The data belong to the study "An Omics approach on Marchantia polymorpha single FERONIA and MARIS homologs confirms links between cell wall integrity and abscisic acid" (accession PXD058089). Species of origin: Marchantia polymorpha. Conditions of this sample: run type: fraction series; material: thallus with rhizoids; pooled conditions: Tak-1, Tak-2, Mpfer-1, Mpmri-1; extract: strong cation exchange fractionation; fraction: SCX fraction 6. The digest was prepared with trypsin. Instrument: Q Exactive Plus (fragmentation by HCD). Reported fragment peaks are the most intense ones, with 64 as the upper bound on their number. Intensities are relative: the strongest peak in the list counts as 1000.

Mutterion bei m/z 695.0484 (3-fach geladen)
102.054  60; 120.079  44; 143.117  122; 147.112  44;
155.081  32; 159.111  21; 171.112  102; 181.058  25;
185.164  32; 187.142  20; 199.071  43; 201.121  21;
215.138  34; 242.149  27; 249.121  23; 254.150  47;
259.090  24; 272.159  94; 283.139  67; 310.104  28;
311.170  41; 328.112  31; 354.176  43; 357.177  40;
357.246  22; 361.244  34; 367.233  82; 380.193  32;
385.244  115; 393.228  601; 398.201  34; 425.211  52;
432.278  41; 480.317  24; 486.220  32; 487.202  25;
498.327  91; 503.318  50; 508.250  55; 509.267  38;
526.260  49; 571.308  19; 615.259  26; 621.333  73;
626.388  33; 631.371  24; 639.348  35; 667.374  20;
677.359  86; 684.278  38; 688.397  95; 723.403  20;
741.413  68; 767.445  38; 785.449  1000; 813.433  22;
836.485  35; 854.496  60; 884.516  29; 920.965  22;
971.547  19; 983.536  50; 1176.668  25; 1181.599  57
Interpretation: AVTLIQDLEESVPGQAATIK
Posterior probability: 0.99
Calculated mass: 2082.1208 Da
Precursor mass error: +1.2 ppm
Backbone bonds with an ion: 17 of 19
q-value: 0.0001
Order not shown by the fragments: A1-V2, T18-I19
Assignments: 147.112 -> y1 | 361.244 -> y3 | 432.278 -> y4 | 503.318 -> y5 | 631.371 -> y6 | 688.397 -> y7 | 785.449 -> y8 | 393.228 -> y8^2+ | 884.516 -> y9 | 971.547 -> y10 | 171.112 -> b2 | 272.159 -> b3 | 385.244 -> b4 | 498.327 -> b5 | 626.388 -> b6 | 741.413 -> b7 | 854.496 -> b8 | 983.536 -> b9 | 767.445 -> y8-H2O | 254.150 -> b3-H2O | 367.233 -> b4-H2O | 480.317 -> b5-H2O | 723.403 -> b7-H2O | 836.485 -> b8-H2O | 1181.599 -> b11-H2O | 143.117 -> a2 | 357.246 -> a4 | 155.081 -> internal PG | 187.142 -> internal TL-CO | 201.121 -> internal VT | 215.138 -> internal TL | 242.149 -> internal IQ | 259.090 -> internal EE | 283.139 -> internal PGQ | 354.176 -> internal PGQA | 357.177 -> internal IQD | 425.211 -> internal PGQAA | 486.220 -> internal QDLE | 487.202 -> internal DLEE | 526.260 -> internal PGQAAT | 102.054 -> imm E